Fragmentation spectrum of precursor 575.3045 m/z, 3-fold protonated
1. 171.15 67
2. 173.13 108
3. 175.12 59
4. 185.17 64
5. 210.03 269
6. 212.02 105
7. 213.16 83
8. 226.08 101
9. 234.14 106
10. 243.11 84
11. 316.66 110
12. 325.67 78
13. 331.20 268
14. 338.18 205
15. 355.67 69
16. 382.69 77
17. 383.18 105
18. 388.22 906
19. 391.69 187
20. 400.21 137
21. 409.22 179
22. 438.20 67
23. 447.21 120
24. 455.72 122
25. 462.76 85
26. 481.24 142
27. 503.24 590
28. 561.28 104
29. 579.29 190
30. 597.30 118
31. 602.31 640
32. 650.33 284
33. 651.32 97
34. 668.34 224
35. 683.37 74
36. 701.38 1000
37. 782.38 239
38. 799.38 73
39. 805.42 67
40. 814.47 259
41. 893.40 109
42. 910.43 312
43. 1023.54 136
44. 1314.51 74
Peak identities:
* 173.13 = a2
* 185.17 = LV-CO internal
* 213.16 = LV internal
* 234.14 = y2
* 243.11 = NQ internal
* 325.67 = b7-H2O^2+
* 331.20 = y3
* 338.18 = b3
* 382.69 = b8-H2O^2+
* 383.18 = b8-NH3^2+
* 388.22 = y4
* 391.69 = b8^2+
* 409.22 = b4
* 447.21 = b9-NH3^2+
* 455.72 = b9^2+
* 462.76 = y9-H2O^2+
* 503.24 = y5
* 579.29 = b6-H2O
* 597.30 = b6
* 602.31 = y6
* 650.33 = b7-H2O
* 668.34 = b7
* 683.37 = y7-H2O
* 701.38 = y7
* 782.38 = b8
* 814.47 = y8
* 893.40 = b9-NH3
* 910.43 = b9
Match: TVHASTANQLVVDGPSK
Confidence: firm
Theoretical neutral mass: 1722.8901 Da | Precursor mass error: +0.9 ppm | Intensity explained: 80% | Bonds covered: 12 of 16 | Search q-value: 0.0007 | Order taken from the database: T1-H3, S5-T6, S16-K17

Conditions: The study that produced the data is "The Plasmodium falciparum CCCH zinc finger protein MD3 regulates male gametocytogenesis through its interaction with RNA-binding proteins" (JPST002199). Conditions of this sample: organism: Plasmodium falciparum. For digestion, trypsin was used. Precursors were fragmented using HCD.